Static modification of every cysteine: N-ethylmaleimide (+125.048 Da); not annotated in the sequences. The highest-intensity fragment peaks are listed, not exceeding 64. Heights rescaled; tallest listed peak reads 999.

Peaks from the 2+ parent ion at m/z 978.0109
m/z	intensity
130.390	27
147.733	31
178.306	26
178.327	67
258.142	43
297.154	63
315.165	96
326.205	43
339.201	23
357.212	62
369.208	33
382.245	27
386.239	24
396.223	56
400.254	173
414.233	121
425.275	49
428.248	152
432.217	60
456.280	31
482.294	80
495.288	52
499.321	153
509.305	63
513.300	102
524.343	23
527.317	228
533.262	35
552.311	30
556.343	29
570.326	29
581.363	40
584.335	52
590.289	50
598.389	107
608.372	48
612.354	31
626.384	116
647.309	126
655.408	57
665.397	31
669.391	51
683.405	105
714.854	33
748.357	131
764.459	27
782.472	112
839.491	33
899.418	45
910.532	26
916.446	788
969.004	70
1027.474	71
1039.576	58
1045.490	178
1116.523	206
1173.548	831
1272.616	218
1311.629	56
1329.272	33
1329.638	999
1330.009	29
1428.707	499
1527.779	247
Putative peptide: GLSGIVVGVGAEPATGGTGGGNK
Match confidence: secure
Molecular formula: C82H139N25O30
Backbone bonds with an ion: 15 of 22
Observed mass: 1954.007 Da
Stretches of unproven order: G1-S3, P13-A14, G19-K23
Assignments: 1329.64 = y_16, 1173.55 = y_14, 916.45 = y_11, 1428.71 = y_17, 1527.78 = y_18, 527.32 = b_6, 1272.62 = y_15, 1116.52 = y_13, 1045.49 = y_12, 400.25 = a_5, 499.32 = a_6, 428.25 = b_5, 748.36 = y_9, 647.31 = y_8, 626.38 = b_7, 782.47 = b_9, 598.39 = a_7, 683.41 = b_8, 315.17 = b_4, 1027.47 = y_12-H2O, 969.00 = prec-H2O^2, 297.15 = b_4-H2O, 509.31 = b_6-H2O, 357.21 = internal SGIV, 432.22 = y_5, 1039.58 = b_12, 655.41 = a_8, 1311.63 = y_16-H2O, 590.29 = y_7, 608.37 = b_7-H2O, 899.42 = y_11-NH3, 258.14 = b_3, 533.26 = y_6, 714.85 = y_17^2, 839.49 = b_10, 665.40 = b_8-H2O, 764.46 = b_9-H2O, 910.53 = b_11

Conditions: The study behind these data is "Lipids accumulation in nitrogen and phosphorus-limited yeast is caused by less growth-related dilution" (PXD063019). The study's record names Yarrowia lipolytica and Rhodotorula toruloides. Sample conditions: strain: IFO0880; material: cells; method: label-free data-dependent acquisition, Orbitrap Fusion Lumos. Digestion protease: trypsin. The experiment used HCD for fragmentation.